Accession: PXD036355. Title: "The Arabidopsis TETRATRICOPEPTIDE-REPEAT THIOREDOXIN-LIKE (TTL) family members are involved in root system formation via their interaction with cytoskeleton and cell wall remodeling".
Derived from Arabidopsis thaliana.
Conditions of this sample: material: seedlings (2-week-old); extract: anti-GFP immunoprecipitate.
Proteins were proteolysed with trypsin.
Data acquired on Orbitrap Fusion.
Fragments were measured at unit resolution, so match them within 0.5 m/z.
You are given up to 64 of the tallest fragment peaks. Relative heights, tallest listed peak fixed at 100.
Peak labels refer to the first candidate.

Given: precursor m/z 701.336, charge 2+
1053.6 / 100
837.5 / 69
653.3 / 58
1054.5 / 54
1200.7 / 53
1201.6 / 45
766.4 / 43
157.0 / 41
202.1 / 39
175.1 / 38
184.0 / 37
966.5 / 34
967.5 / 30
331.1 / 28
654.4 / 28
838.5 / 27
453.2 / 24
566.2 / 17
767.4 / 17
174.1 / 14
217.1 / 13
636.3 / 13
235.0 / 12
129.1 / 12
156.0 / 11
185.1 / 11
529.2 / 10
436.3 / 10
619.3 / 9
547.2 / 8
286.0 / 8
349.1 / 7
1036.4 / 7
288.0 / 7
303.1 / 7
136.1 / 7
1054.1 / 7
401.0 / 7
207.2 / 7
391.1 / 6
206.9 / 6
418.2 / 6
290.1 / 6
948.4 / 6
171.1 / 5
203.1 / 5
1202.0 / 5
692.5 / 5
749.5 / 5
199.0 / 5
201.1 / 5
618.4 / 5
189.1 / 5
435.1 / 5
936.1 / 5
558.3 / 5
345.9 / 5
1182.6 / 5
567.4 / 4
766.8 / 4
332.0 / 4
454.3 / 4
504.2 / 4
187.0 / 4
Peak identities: 1053.6 = y9, 837.5 = y7, 653.3 = y5, 1200.7 = y10, 1201.6 = y10 M+1, 766.4 = y6, 157.0 = y1-H2O, 202.1 = b2, 175.1 = y1, 184.0 = b2-H2O, 966.5 = y8, 331.1 = b3-H2O, 654.4 = y5 M+1, 838.5 = y7 M+1, 453.2 = y3, 566.2 = y4, 174.1 = a2, 636.3 = b6, 436.3 = b4, 547.2 = b5-H2O, 349.1 = b3, 1036.4 = y9-NH3, 136.1 = Y immonium, 418.2 = b4-H2O, 290.1 = y2, 948.4 = y8-H2O, 692.5 = prec-H2O++, 618.4 = b6-H2O, 1182.6 = y10-H2O, 567.4 = y4 M+1, 454.3 = y3 M+1
Possible identities: {"[Carbamidomethyl]-GSFSEALSLYDR": "moderate, 70%"}